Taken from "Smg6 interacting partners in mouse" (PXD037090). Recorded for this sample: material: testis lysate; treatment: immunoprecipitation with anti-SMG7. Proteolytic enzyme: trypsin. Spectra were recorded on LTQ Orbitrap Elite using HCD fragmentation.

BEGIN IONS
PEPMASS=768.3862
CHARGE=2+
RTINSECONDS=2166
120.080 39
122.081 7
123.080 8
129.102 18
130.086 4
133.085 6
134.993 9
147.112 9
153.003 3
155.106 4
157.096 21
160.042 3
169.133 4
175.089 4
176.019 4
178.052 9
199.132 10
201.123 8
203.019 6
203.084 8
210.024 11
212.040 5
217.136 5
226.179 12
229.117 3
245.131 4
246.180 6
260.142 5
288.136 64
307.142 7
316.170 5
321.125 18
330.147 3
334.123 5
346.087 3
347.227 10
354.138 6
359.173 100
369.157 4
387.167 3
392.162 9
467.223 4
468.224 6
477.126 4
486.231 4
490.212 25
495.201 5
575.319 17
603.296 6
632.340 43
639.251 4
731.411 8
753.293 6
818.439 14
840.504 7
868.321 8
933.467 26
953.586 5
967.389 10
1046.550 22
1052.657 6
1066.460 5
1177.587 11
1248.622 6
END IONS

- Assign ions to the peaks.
  y1 at 147.112; y2 at 246.180; y3 at 347.227; y5 at 575.319; y6 at 632.340; y7 at 731.411; y8 at 818.439; y9 at 933.467; y10 at 1046.550; y11 at 1177.587; y12 at 1248.622; b1 at 157.096; b2 at 288.136; b3 at 359.173; b4 at 490.212; b5 at 603.296; y1-NH3 at 130.086; a1 at 129.102; a2 at 260.142; int. MA-CO at 175.089; int. TV at 201.123; int. MA at 203.084; int. MI-CO at 217.136; int. ID at 229.117; int. MI at 245.131; int. AMI at 316.170; int. PMT at 330.147; int. MAM at 334.123; int. GPMT at 387.167

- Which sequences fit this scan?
  (carb)-LMAMIDSVGPMTVK
Reliability: highly likely